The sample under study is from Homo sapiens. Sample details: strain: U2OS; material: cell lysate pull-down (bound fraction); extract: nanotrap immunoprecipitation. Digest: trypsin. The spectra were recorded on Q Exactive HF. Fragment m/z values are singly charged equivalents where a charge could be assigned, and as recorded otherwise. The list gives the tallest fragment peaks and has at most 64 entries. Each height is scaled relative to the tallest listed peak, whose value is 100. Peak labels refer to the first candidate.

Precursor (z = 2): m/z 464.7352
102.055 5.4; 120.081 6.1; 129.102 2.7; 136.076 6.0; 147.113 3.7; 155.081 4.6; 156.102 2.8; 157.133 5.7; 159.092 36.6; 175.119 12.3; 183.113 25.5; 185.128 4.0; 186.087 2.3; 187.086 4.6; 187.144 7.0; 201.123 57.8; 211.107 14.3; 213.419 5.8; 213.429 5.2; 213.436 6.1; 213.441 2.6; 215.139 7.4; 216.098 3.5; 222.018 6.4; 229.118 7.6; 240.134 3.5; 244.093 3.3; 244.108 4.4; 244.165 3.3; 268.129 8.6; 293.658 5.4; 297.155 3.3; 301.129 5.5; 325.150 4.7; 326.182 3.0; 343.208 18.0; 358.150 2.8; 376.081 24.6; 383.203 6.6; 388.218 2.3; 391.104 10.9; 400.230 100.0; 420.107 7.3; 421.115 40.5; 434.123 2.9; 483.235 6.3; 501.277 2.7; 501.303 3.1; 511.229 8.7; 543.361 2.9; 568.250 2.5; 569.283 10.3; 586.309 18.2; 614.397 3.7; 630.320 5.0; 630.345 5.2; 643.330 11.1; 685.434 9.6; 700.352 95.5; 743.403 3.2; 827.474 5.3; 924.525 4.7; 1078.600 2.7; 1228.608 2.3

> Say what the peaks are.
175.119 y(1), 343.208 y(3), 400.230 y(4), 586.309 y(5), 293.658 y(5)^2, 643.330 y(6), 700.352 y(7), 229.118 b(2), 326.182 y(3)-NH3, 383.203 y(4)-NH3, 569.283 y(5)-NH3, 211.107 b(2)-H2O, 268.129 b(3)-H2O, 325.150 b(4)-H2O, 511.229 b(5)-H2O, 568.250 b(6)-H2O, 102.055 a(1), 201.123 a(2), 155.081 internal GP, 244.108 internal GW, 301.129 internal GGW, 358.150 internal GGWG, 159.092 imm(W)

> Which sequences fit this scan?
EVGGWGPAR - near certain, 99%

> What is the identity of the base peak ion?
m/z 400.230 = y(4); the last 4 residues (GPAR), charge 1+.